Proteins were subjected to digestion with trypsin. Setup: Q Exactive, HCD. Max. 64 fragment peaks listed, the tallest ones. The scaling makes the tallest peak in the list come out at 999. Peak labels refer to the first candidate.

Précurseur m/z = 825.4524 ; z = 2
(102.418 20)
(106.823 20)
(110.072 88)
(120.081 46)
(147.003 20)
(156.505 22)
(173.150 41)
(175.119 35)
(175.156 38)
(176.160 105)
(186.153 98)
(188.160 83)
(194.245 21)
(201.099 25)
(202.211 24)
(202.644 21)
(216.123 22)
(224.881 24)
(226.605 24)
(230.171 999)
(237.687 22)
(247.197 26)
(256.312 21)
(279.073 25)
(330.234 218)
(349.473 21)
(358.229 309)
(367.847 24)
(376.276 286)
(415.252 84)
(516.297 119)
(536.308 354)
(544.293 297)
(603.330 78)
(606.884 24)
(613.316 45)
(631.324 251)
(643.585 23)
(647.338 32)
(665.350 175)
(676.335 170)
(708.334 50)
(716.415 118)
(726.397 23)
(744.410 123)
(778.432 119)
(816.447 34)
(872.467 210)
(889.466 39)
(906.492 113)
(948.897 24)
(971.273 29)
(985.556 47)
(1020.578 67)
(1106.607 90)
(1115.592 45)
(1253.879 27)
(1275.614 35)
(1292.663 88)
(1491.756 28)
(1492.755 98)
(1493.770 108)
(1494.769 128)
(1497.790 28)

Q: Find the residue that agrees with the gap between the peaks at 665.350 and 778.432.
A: Observed 113.082, residue mass 113.084, matched to leucine or isoleucine (L/I).

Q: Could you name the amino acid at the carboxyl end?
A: K, lysine.

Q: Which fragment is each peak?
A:
y1 +K(+229.16): 376.276
y2 +C(+57.02): 536.308
y3 +E: 665.350
y4 +L: 778.432
y5 +Q: 906.492
y7 +SI: 1106.607
y9 +GE: 1292.663
b1 +(+229.16)-Q: 358.229
b2 +G: 415.252
b3 +E: 544.293
b4 +S: 631.324
b5 +I: 744.410
b6 +Q: 872.467
b7 +L: 985.556
y3-H2O: 647.338
y5-NH3: 889.466
b4-H2O: 613.316
b5-H2O: 726.397
a1: 330.234
a3: 516.297
a4: 603.330
a5: 716.415
precursor-H2O++: 816.447
intact tag: 230.171

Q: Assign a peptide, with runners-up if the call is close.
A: (+229.16)-QGESIQLEC(+57.02)K(+229.16) [very strong, 99%]

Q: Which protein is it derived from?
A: Titin (Ttn, A2ASS6), residues 7266 to 7275.